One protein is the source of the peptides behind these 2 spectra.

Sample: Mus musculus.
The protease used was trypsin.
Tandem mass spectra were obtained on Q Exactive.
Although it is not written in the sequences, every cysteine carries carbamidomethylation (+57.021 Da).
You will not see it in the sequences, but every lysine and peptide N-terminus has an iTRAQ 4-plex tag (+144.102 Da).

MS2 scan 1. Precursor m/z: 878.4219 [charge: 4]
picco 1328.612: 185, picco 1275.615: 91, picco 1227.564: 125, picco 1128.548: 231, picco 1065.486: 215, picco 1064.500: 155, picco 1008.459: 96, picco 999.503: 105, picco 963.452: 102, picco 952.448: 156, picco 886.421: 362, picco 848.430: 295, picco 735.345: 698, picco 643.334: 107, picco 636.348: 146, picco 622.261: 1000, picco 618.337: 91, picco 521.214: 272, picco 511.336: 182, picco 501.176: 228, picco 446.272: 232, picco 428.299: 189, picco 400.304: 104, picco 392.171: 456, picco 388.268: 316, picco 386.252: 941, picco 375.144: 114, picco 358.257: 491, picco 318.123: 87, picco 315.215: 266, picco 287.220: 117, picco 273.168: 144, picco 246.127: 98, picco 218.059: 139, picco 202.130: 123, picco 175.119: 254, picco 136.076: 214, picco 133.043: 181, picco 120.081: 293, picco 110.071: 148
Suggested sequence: AGLPCQDLEFVQFHPTGIYGAGCLITEGCR [99%]
Matched peaks:
* 110.071 = Imm-H
* 120.081 = Imm-F
* 133.043 = Imm-C(cam)
* 136.076 = Imm-Y
* 175.119 = y1
* 218.059 = internal GC
* 273.168 = b2
* 318.123 = y2-NH3
* 358.257 = a3
* 375.144 = y3-NH3
* 386.252 = b3
* 392.171 = y3
* 501.176 = internal PCQD
* 521.214 = y4
* 622.261 = y5
* 643.334 = b5
* 735.345 = y6
* 848.430 = y7
* 886.421 = b7
* 999.503 = b8
* 1008.459 = y8
* 1065.486 = y9
* 1128.548 = b9
* 1275.615 = b10

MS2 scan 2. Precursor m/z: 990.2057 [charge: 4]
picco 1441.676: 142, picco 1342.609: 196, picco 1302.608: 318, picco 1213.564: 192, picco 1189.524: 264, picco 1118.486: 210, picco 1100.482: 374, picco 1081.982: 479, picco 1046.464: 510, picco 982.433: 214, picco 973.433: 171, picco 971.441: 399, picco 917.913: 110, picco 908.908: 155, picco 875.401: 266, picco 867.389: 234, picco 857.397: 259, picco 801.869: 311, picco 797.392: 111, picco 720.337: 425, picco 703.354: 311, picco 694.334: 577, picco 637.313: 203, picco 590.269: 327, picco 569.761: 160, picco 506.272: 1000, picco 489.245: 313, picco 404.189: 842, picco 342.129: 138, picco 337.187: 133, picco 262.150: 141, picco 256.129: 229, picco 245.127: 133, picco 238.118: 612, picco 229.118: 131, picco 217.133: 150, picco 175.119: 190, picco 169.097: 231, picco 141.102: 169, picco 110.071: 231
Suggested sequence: GSDWLGDQDAIHYMTEQAPASVVELENYGMPFSR [99%]
Matched peaks:
* 110.071 = Imm-H
* 141.102 = internal AP-CO
* 169.097 = internal AP
* 175.119 = y1
* 229.118 = internal VE
* 238.118 = internal PAS-H2O
* 245.127 = y2-NH3
* 256.129 = internal PAS
* 262.150 = y2
* 404.189 = b3
* 489.245 = y4-NH3
* 506.272 = y4
* 590.269 = b4
* 637.313 = y5
* 694.334 = y6
* 703.354 = b5
* 720.337 = b12^2
* 801.869 = b13^2
* 857.397 = y7
* 867.389 = b14^2
* 875.401 = b7
* 908.908 = b15-H2O^2
* 917.913 = b15^2
* 971.441 = y8
* 973.433 = b16-H2O^2
* 982.433 = b16^2
* 1046.464 = b17^2
* 1081.982 = b18^2
* 1100.482 = y9
* 1118.486 = b9
* 1189.524 = b10
* 1213.564 = y10
* 1302.608 = b11
* 1342.609 = y11
* 1441.676 = y12

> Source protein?
Succinate dehydrogenase [ubiquinone] flavoprotein subunit, mitochondrial (Sdha, Q8K2B3).

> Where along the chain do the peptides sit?
GSDWLGDQDAIHYMTEQAPASVVELENYGMPFSR (129-162), AGLPCQDLEFVQFHPTGIYGAGCLITEGCR (283-312).

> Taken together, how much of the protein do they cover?
Residues covered: 64; residues in the protein: 664; coverage: 10%.